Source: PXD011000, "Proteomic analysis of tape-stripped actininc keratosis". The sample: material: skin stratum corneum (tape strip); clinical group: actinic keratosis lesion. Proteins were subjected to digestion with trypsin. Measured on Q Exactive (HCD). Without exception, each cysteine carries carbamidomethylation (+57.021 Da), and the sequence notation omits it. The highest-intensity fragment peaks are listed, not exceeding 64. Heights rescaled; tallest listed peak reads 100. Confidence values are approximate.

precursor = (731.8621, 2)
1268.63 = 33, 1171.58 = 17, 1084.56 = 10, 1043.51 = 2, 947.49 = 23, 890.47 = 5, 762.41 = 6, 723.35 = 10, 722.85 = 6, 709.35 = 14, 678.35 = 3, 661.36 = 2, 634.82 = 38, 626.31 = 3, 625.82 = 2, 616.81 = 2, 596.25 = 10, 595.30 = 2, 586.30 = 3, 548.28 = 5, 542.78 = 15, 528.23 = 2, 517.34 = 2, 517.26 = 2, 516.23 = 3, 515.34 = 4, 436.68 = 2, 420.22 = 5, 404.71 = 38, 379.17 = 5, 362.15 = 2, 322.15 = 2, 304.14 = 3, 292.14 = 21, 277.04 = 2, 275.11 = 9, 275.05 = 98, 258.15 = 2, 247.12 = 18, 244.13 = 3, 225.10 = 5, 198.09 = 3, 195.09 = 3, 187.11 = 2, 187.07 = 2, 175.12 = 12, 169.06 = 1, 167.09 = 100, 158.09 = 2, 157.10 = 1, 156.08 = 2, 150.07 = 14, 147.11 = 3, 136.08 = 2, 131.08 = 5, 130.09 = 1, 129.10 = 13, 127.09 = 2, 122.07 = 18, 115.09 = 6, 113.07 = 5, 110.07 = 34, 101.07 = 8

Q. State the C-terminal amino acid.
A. That is arginine (R).

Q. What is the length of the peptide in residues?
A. 14 residues in total.

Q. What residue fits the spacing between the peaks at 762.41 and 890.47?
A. The spacing of 128.06 matches glutamine (Q), whose residue mass is 128.06.

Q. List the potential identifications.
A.
* GHPSHGQTIQTGSR (very high, 99%)

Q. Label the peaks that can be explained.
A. [(101.07, "immonium Q"), (110.07, "immonium H"), (158.09, "y1-NH3"), (167.09, "a2"), (175.12, "y1"), (195.09, "b2"), (225.10, "internal SH"), (292.14, "b3"), (304.14, "internal HPS-H2O"), (322.15, "internal HPS"), (379.17, "b4"), (420.22, "y4"), (516.23, "b5"), (542.78, "y10²⁺"), (548.28, "y5"), (586.30, "y11²⁺"), (625.82, "y12-H2O²⁺"), (626.31, "y12-NH3²⁺"), (634.82, "y12²⁺"), (661.36, "y6"), (722.85, "parent-H2O²⁺"), (723.35, "parent-NH3²⁺"), (762.41, "y7"), (890.47, "y8"), (947.49, "y9"), (1043.51, "b10"), (1084.56, "y10"), (1171.58, "y11"), (1268.63, "y12")]

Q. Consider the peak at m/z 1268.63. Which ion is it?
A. What appears at m/z 1268.63 is y12, namely the last 12 residues (PSHGQTIQTGSR), charge 1+.